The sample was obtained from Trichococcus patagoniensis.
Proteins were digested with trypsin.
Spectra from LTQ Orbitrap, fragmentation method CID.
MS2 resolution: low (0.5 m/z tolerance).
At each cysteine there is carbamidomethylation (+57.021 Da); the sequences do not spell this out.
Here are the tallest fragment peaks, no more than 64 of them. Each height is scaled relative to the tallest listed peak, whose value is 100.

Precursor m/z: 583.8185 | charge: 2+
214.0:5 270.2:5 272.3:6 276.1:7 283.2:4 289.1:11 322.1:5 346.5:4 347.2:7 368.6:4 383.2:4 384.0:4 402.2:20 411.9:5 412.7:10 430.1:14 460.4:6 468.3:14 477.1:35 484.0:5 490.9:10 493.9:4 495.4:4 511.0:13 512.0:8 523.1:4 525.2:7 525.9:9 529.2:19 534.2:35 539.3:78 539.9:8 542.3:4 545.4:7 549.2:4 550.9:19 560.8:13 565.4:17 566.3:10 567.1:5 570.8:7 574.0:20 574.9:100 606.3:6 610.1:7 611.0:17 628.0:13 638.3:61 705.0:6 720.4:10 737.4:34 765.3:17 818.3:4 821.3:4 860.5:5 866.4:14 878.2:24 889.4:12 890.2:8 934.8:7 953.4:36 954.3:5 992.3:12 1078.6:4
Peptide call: VNSEVVHINR
Confidence in the match: near certain
Mods: none; Calculated mass: 1165.6204 Da; Explained intensity: 60%
Fragment assignments: b2 (214.0), b3-H2O (283.2), y2 (289.1), y3 (402.2), b4 (430.1), y8-H2O(2+) (468.3), y8(2+) (477.1), b5 (529.2), y9(2+) (534.2), y4 (539.3), precursor-H2O(2+) (574.9), y5 (638.3), y6-NH3 (720.4), y6 (737.4), b7 (765.3), b8-H2O (860.5), y7 (866.4), y8 (953.4), y8+i (954.3), b9 (992.3)